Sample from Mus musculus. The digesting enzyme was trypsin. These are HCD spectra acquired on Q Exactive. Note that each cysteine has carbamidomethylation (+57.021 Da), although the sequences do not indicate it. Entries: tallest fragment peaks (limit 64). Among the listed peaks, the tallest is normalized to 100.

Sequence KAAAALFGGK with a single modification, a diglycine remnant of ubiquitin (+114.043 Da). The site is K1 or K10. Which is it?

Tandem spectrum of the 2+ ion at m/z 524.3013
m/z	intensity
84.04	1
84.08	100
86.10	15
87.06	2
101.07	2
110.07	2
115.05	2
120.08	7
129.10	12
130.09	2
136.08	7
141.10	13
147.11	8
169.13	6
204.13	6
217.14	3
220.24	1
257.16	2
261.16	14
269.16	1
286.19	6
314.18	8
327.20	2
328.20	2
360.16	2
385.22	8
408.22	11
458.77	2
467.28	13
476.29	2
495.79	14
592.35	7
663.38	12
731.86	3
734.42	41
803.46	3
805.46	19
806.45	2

Site assignment: K1 (K[GG]AAAALFGGK). Placement on K1 fits y7 at 663.38, y8 at 734.42 and y9 at 805.46; placement on K10 does not.

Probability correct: 99%
Matched peaks:
84.08,imm. K-NH3
86.10,imm. L/I
87.06,internal GG-CO
115.05,internal GG
120.08,imm. F
129.10,y1-H2O
130.09,y1-NH3
147.11,y1
204.13,y2
261.16,y3
286.19,a2
314.18,b2
327.20,internal AAAL
385.22,b3
408.22,y4
592.35,y6
663.38,y7
734.42,y8
805.46,y9